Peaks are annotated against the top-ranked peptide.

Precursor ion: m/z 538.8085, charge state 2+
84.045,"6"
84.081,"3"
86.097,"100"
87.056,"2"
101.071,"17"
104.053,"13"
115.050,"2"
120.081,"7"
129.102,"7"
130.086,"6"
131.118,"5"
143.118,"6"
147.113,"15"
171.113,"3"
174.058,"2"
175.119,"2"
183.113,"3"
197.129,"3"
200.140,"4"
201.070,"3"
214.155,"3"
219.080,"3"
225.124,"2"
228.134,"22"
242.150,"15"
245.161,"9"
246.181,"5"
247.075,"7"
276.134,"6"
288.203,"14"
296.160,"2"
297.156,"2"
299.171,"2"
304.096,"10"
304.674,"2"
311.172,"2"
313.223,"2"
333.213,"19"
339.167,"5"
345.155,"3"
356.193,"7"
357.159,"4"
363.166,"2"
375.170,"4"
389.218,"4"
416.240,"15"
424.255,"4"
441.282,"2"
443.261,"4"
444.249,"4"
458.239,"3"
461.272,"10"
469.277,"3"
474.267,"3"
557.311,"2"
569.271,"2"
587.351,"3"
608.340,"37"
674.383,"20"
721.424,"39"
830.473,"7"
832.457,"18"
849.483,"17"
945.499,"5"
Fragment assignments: y1 +K at 147.113 | y2 +V at 246.181 | y3 +S at 333.213 | y4 +Q at 461.272 | y5 +F at 608.340 | y5(2+) at 304.674 | y6 +L at 721.424 | y7 +Q at 849.483 | b2 +GG at 115.050 | b3 +L at 228.134 | b4 +Q at 356.193 | b5 +L at 469.277 | y1-18 at 129.102 | y1-17 at 130.086 | y4-18 at 443.261 | y4-17 at 444.249 | y5-17(2+) at 296.160 | y7-17 at 832.457 | y7-18(2+) at 416.240 | b4-17 at 339.167 | a2 at 87.056 | a3 at 200.140 | a5 at 441.282 | int(GL-28) at 143.118 | int(GL) at 171.113 | int(LQ-28) at 214.155 | int(LQ) at 242.150 | int(FQ) at 276.134 | int(GLQ) at 299.171 | int(FQS-18) at 345.155 | int(FQS) at 363.166 | int(QLF) at 389.218 | Imm-Q-17 at 84.045 | Imm-K-17 at 84.081 | Imm-L/I at 86.097 | Imm-Q at 101.071 | Imm-F at 120.081
Assignment: GGLQLFQSVK [99%]
Modified residues: none
Chemical formula: C49H81N13O14
Calculated monoisotopic mass: 1075.6026 Da
Intensity explained: 75%
Backbone bonds with an ion: 8 of 9
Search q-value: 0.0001
Protein match: Sll1784 protein (sll1784, P73601)
Species: Synechocystis sp.
Order not shown by the fragments: none
Apparently also in the isolation window: MDGVSLADLR, charge 2, m/z 538.77; its peaks: y1 at 175.119 | b2 at 247.075 | y2 at 288.203 | b3 at 304.096 | y4 at 474.267 | y5 at 587.351 | y6 at 674.383 | y8 at 830.473 | y9 at 945.499

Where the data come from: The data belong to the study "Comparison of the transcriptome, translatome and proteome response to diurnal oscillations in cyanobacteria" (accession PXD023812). Source species: Synechocystis sp. PCC 6803 substr. GT-I. Conditions of this sample: strain: PCC 6803 substrain GT-I; material: cells; medium: BG-11; setting: turbidostat photobioreactor, artificial day-night light regime, 7% CO2. The proteins underwent trypsin digestion. Fragmentation: HCD; instrument: Q Exactive HF.